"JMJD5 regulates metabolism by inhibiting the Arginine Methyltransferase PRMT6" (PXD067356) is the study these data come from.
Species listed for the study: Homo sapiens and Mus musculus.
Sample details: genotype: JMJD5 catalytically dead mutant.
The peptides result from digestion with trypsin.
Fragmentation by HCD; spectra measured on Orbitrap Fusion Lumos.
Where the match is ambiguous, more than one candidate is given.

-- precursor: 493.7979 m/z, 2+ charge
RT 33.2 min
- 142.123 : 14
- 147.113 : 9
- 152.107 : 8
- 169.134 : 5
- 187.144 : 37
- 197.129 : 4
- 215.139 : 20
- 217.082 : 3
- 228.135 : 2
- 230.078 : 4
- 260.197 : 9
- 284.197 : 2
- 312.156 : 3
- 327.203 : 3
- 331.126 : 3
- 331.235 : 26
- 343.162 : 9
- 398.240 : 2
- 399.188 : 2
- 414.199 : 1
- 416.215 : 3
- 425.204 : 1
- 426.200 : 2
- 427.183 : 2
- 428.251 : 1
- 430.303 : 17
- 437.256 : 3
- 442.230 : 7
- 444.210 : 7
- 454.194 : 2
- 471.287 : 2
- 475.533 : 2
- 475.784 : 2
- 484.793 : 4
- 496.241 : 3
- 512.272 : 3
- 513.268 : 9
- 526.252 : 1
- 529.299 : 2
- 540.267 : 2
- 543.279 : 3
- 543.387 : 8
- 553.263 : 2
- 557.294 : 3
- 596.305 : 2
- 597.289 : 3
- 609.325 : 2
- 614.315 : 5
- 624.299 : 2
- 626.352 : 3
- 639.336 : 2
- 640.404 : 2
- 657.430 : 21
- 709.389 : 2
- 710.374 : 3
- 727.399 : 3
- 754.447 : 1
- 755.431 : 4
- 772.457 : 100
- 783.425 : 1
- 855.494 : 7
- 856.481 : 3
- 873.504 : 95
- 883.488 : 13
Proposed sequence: LTDNLVALK
Match probability: 0.99
Elemental formula: C44H79N11O14
Calculated monoisotopic mass: 985.5808 Da
Precursor error: +0.5 ppm
Precursor neutral mass: 985.581 Da
Stretches of unproven order: none
Assignments:
* 147.11 = y1
* 187.14 = a2
* 197.13 = b2-H2O
* 215.14 = b2
* 217.08 = int(TD)
* 228.14 = int(NL)
* 230.08 = int(DN)
* 260.20 = y2
* 284.20 = int(LVA)
* 312.16 = b3-H2O
* 327.20 = int(NLV)
* 331.13 = int(TDN)
* 331.24 = y3
* 343.16 = int(DNL)
* 398.24 = int(NLVA)
* 416.22 = a4
* 426.20 = b4-H2O
* 427.18 = b4-NH3
* 428.25 = y8-H2O++
* 430.30 = y4
* 437.26 = y8++
* 442.23 = int(DNLV)
* 444.21 = b4
* 484.79 = p-H2O++
* 529.30 = a5
* 540.27 = b5-NH3
* 543.39 = y5
* 557.29 = b5
* 639.34 = b6-NH3
* 640.40 = y6-NH3
* 657.43 = y6
* 709.39 = b7-H2O
* 710.37 = b7-NH3
* 727.40 = b7
* 754.45 = y7-H2O
* 755.43 = y7-NH3
* 772.46 = y7
* 855.49 = y8-H2O
* 856.48 = y8-NH3
* 873.50 = y8